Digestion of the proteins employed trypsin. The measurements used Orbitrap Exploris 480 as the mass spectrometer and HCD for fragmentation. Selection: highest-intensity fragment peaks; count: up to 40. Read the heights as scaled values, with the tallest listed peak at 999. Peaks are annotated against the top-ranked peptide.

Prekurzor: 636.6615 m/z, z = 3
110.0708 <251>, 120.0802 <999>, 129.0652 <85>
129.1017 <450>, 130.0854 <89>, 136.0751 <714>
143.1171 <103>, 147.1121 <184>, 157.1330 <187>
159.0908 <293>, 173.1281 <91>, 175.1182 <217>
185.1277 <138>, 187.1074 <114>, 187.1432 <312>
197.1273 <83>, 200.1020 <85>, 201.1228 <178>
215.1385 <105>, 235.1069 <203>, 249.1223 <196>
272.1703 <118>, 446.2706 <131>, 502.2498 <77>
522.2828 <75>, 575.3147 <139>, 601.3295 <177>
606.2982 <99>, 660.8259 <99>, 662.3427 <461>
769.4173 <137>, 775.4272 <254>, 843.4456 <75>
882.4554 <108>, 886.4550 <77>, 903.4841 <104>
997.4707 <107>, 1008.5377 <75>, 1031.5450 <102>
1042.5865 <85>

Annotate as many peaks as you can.
y1 (175.1182), y4 (446.2706), y5 (575.3147), y7 (775.4272), y8 (903.4841), y10 (1031.5450), b2 (185.1277), y8-NH3 (886.4550), a2 (157.1330), imm(Y) (136.0751), imm(W) (159.0908)

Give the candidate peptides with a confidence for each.
LAYWQSQGAQLSETVAR (prob. 99%)

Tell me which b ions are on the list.
b2.